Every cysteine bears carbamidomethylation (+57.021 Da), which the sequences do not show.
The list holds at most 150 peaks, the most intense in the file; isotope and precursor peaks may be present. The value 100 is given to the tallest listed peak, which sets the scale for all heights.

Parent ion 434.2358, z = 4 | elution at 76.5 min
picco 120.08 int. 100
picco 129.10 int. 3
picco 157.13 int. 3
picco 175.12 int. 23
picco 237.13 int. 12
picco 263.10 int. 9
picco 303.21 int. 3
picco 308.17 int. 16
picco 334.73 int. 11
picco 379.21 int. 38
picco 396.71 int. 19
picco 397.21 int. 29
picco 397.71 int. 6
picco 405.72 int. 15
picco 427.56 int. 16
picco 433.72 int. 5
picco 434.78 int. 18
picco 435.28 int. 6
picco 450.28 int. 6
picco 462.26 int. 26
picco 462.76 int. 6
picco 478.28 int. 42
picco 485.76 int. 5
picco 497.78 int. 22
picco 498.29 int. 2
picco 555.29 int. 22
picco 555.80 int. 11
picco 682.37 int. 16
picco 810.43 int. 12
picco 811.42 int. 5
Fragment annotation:
* 175.12 = y1
* 303.21 = y2
* 682.37 = y5
* 810.43 = y6
* 405.72 = y6(2+)
* 462.26 = y7(2+)
* 497.78 = y8(2+)
* 555.29 = y9(2+)
* 237.13 = b2
* 308.17 = b3
* 379.21 = b4
* 478.28 = b5
* 450.28 = a5
* 263.10 = FD internal
* 120.08 = F immonium
* 462.76 = y7(2+)+i
* 498.29 = y8(2+)+i
* 555.80 = y9(2+)+i
Best match: VHAAVFDAIQNQHKR [very strong]
PTMs: none; Calculated mass: 1732.9121 Da; Mass error: +1.1 ppm; Intensity explained: 75%; Cleavages seen: 11 of 14; Taxon: Pseudomonas putida; Residues whose order the peaks leave open: V1-H2, N11-H13

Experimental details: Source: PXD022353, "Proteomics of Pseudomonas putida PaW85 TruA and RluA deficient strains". Origin (species): Pseudomonas putida KT2440. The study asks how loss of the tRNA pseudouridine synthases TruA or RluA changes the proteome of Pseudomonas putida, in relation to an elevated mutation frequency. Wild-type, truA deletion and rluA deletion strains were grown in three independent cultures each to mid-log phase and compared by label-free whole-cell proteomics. Conditions of this sample: strain: PaW85 (KT2440 isogenic); material: whole cells; genotype: wild type; medium: M9 glucose + casamino acids; time: mid-log phase. Enzyme: trypsin. Mass spectrometer: LTQ Orbitrap XL.